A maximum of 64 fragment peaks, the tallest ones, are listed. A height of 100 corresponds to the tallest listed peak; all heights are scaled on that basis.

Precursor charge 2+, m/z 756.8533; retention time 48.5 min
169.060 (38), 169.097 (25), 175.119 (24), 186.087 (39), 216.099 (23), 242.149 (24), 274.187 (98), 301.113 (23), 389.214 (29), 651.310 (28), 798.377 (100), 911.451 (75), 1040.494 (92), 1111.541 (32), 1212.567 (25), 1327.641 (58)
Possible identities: {"GQDTAELFFDDVR": "99%"}
Formula: C66H97N17O24 | Calculated mass: 1511.6892 Da | Error: +1.9 ppm | Intensity explained: 79% | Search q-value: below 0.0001 | Source protein: Acyl-CoA dehydrogenase (RAM_12600, A0A9R0U7Y7) | Residues: 211-223 | Observed mass: 1511.692 Da
Peak assignments:
175.119  y1
274.187  y2
389.214  y3
651.310  y5
798.377  y6
911.451  y7
1040.494  y8
1111.541  y9
186.087  b2
301.113  b3
169.060  b2-NH3

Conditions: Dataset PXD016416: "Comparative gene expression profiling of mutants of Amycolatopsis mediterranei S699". Organism(s): Amycolatopsis mediterranei S699. Recorded for this sample: material: cells. Proteins were digested with trypsin. The instrument was Q Exactive.